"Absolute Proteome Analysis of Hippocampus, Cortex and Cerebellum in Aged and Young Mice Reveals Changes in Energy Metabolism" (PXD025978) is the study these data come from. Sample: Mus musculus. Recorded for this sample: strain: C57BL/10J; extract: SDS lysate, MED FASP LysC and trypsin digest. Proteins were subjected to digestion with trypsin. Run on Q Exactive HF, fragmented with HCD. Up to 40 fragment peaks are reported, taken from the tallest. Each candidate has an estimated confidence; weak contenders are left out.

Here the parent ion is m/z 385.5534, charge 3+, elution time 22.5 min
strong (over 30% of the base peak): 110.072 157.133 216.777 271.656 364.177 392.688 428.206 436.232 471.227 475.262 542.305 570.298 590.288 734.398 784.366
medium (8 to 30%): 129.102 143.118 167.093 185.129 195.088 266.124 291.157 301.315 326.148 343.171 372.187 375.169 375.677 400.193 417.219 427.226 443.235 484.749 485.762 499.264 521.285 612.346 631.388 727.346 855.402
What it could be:
* IAVHCTVRGAK	very strong
Mods: none
Precursor mass error: -0.5 ppm
Bond coverage: 5 of 10
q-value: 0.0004
From protein: Large ribosomal subunit protein uL5 (Rpl11, Q9CXW4)
Location: 68-78
Measured neutral mass: 1153.638 Da
Residues whose order the peaks leave open: T6-K11
Fragment ions:
| m/z | ion |
|---|---|
| 110.072 | imm. H |
| 129.102 | y_1-H2O |
| 157.133 | a_2 |
| 185.129 | b_2 |
| 291.157 | y_8^3 |
| 427.226 | y_8-H2O^2 |
| 436.232 | y_8^2 |
| 485.762 | y_9^2 |
| 521.285 | y_10^2 |
| 631.388 | y_6 |
| 734.398 | y_7 |